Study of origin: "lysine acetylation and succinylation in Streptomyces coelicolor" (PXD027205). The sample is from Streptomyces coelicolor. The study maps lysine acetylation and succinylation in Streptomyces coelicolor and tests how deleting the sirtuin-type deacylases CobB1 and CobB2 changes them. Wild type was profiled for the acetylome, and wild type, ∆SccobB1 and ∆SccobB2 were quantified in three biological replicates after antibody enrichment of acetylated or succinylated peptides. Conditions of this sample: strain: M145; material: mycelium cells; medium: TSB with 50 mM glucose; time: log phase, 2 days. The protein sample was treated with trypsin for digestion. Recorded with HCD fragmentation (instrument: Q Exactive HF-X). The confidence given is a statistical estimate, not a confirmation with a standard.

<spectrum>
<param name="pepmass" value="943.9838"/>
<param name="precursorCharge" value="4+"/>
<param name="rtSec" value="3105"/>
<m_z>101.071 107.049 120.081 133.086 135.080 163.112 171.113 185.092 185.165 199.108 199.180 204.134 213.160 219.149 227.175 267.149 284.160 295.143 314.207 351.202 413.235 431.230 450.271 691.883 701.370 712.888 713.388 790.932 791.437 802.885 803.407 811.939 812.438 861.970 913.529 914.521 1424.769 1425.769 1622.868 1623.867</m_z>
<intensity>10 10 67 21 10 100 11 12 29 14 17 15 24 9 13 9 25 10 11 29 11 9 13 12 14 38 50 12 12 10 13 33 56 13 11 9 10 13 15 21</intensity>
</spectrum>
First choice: LLSMANAGPNTNGSQFFVTTVPTPWLDGK(ac)HVVFGK
ID confidence: 90%
Formula: C173H262N44O49S | Calculated mass: 3771.9083 Da | Mass error: -0.6 ppm | Explained intensity: 53% | Cleavages seen: 9 of 34 | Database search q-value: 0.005 | From protein: Peptidyl-prolyl cis-trans isomerase (cypH, Q93J09) | Position in protein: 97-131 | Taxon: Streptomyces coelicolor | Cleavage: one end was not made by the enzyme
Matched peaks:
imm Q 101.071
imm F 120.081
a2+ 199.180
y2+ 204.134
b2+ 227.175
b3+ 314.207
y3+ 351.202
y4+ 450.271
b7+ 701.370
y12++ 712.888
y12++ isotope 713.388
y14++ 811.939
y14++ isotope 812.438
y8+ 913.529
y12+ 1424.769
y12+ isotope 1425.769
y14+ 1622.868
y14+ isotope 1623.867